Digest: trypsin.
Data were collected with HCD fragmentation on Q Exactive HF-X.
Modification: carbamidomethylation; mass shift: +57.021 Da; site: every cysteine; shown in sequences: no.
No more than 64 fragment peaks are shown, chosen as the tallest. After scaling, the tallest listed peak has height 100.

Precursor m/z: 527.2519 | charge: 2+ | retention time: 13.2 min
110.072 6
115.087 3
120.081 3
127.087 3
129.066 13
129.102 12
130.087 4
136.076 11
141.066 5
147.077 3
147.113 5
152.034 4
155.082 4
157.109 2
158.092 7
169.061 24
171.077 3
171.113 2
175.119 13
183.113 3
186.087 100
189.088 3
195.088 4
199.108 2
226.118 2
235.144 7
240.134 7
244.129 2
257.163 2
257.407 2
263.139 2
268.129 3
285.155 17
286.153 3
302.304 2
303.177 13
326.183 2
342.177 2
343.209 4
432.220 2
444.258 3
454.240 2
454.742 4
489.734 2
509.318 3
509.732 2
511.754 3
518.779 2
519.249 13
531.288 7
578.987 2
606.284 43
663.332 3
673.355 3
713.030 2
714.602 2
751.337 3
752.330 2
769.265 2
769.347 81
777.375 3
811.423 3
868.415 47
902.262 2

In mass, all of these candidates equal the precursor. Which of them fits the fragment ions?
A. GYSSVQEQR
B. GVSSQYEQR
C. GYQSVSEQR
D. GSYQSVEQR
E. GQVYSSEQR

The peptide is GQVYSSEQR (E).

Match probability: 99%
Assignments: b2 186.09; y6 769.35; y7 868.42; y5 606.28; b2-NH3 169.06; b3 285.16; y4 519.25; y2 303.18; y1 175.12; Imm-Y 136.08; int(VY-CO) 235.14; a2 158.09; b3-NH3 268.13; y2-NH3 286.15; int(VY) 263.14; y3 432.22; y8-H2O^2 489.73; a3 257.16; y1-H2O 157.11